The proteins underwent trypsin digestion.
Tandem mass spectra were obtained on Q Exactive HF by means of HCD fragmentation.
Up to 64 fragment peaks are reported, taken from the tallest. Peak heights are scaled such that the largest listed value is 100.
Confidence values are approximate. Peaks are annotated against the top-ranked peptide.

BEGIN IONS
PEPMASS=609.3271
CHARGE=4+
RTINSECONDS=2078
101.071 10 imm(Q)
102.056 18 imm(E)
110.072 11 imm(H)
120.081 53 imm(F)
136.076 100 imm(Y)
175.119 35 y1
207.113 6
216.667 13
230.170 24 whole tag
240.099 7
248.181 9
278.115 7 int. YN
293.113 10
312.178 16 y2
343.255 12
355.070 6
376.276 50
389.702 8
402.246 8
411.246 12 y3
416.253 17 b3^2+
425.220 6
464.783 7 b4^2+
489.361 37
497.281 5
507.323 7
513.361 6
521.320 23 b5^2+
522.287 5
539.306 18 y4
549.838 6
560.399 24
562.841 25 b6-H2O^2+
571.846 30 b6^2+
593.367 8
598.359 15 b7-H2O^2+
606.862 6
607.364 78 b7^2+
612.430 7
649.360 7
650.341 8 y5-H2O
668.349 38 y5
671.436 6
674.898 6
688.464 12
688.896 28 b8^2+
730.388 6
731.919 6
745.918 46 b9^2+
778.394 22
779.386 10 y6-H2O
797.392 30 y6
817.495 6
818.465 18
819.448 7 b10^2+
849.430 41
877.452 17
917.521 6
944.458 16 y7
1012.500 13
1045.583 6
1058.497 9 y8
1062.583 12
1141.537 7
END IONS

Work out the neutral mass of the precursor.
Computed: 2433.279 Da. Method: (m/z − 1.00728) × 4.

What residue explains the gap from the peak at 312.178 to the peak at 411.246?
With a residue mass of 99.068, valine (V) matches the gap of 99.068.

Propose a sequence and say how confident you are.
(+229.16)-DK(+229.16)EPLTAYNFEEQVHR
Match probability: 0.99

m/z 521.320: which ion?
You are looking at b5^2+ at m/z 521.320, which corresponds to the first 5 residues (DKEPL), charge 2+.

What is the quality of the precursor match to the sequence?
Calculation gives m/z 609.3246, hence an error of +4.1 ppm.

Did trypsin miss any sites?
1, located after K2.